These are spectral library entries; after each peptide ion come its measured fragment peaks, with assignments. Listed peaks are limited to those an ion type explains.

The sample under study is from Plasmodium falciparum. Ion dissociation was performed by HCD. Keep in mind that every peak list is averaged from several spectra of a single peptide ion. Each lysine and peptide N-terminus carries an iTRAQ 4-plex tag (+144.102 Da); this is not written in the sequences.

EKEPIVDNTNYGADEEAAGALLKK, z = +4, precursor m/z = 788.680
136.076 15 Imm-Y
145.108 8 tag ion
245.077 6 int(DE)
291.215 28 y1
338.199 20 b3 2+
386.725 49 b4 2+
395.293 5 y4 2+
402.246 10 int(KE)
443.268 39 b5 2+
459.323 18 y6 2+
492.802 28 b6 2+
494.842 20 y7 2+
530.360 26 y8 2+
541.310 7 b7-H2O 2+
546.349 10 b2
550.315 100 b7 2+
563.411 36 y2
585.878 5 y9-H2O 2+
594.881 16 y9 2+
598.824 7 b8-NH3 2+
607.337 49 b8 2+
647.394 6 a3
648.856 25 b9-H2O 2+
650.398 10 y10-H2O 2+
657.861 16 b9 2+
659.404 21 y10 2+
675.392 46 b3
676.496 26 y3
705.878 8 b10-H2O 2+
706.371 12 b10-NH3 2+
714.881 15 b10 2+
716.917 20 y11 2+
752.434 11 y12 2+
772.445 8 b4
780.945 45 y13 2+
784.426 11 precursor-NH3 4+
784.673 14 precursor-NH3 4+ 13C
796.414 7 b11 2+
860.616 8 y5
862.478 20 y14 2+
885.529 24 b5
917.638 30 y6
919.501 9 y15 2+
984.601 10 b6
988.677 14 y7
1059.716 7 y8
How sure: near certain

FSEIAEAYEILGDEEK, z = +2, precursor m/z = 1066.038
102.055 13 Imm-E
136.076 58 Imm-Y
145.109 55 tag ion
259.093 19 int(EE)
286.141 12 int(LGD)
291.216 100 y1
292.179 55 b1
420.260 23 y2
480.258 17 a3
531.292 8 y3-H2O
549.302 50 y3
593.342 10 a4
621.340 63 b4
664.328 10 y4
692.378 31 b5
721.353 39 y5
834.434 49 y6
892.454 31 b7
947.519 10 y7
1076.563 10 y8
How sure: near certain